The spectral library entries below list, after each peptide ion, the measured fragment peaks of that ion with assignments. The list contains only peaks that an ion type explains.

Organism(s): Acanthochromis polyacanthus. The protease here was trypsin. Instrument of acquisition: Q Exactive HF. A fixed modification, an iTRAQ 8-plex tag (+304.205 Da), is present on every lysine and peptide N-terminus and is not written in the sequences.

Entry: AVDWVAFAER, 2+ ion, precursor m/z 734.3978
175.119: 100 <y1>, 376.248: 92 <b1>, 878.453: 68 <y7>
590.344: 38 <b3>, 1092.549: 32 <y9>, 993.475: 25 <y8>
475.314: 18 <b2>, 776.420: 15 <b4>, 159.092: 15 <imm. W>
593.303: 14 <y5>, 305.210: 14 <cleaved tag>, 692.370: 14 <y6>
158.092: 13 <y1-NH3>, 287.135: 12 <y2-NH3>, 358.171: 11 <y3-NH3>
875.484: 11 <b5>, 348.250: 7 <a1>, 946.521: 6 <b6>
112.087: 6 <imm. R-NH3>, 447.318: 5 <a2>, 219.113: 5 <int. AF>
472.219: 5 <int. DWVA>, 505.237: 4 <y4-NH3>, 304.161: 4 <y2>
522.267: 4 <y4>, 201.087: 4 <int. AE>
Confidence: 0.99

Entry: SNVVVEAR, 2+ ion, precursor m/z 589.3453
246.155: 100 <y2>, 175.119: 83 <y1>, 605.348: 22 <b3>
704.421: 19 <b4>, 158.091: 18 <y1-NH3>, 506.283: 9 <b2>
392.242: 9 <b1>, 786.453: 7 <y7>, 932.524: 7 <b6>
803.495: 7 <b5>, 573.331: 7 <y5>, 229.127: 7 <y2-NH3>
Confidence: 0.99